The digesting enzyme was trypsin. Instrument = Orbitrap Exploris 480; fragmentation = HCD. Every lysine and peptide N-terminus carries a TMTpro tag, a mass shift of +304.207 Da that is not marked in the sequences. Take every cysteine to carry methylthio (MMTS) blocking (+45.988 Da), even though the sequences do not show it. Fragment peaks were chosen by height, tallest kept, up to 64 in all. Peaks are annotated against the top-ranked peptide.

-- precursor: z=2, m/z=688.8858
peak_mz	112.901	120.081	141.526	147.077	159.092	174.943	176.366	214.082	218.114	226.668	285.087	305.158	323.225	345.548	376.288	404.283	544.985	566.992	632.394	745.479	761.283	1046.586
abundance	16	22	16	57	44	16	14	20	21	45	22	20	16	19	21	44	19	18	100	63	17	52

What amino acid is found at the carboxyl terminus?
Glutamine, Q.

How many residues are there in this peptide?
9 residues in total.

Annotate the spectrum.
y1 147.077, y2 218.114, b1 404.283, b3 632.394, b4 745.479, b6 1046.586, a1 376.288, imm(W) 159.092

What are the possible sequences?
VIDLWDLAQ
Reliability: high, 99%